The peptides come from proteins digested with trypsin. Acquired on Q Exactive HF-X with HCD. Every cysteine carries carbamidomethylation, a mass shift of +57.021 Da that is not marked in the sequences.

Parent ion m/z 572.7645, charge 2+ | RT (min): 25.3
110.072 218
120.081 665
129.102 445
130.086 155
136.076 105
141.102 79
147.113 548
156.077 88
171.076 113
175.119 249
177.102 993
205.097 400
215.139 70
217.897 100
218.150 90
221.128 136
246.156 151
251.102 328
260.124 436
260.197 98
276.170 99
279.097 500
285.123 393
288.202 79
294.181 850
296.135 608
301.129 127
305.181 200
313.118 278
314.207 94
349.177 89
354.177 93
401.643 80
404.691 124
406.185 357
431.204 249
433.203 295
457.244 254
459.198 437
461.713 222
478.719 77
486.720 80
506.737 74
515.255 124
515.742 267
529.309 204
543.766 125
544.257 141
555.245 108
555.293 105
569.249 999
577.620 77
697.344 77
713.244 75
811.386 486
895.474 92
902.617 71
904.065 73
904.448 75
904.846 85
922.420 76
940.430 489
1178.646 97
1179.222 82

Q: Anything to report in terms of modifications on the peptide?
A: Yes, the peptide bears a diglycine remnant of ubiquitin on K4.

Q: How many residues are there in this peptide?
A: Length: 8 residues.

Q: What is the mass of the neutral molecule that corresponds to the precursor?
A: (m/z − 1.00728) × 2 = 1143.514 Da.

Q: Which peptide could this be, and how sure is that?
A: {"GFEK[+114.0429]YCAR": "very strong"}

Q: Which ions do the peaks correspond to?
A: imm. F (120.081), imm. Y (136.076), y1 (175.119), a2 (177.102), b2 (205.097), y2 (246.156), y3 (406.185), y6-H2O(2+) (461.713), y7(2+) (544.257), y4 (569.249), y5 (811.386), y6-H2O (922.420), y6 (940.430)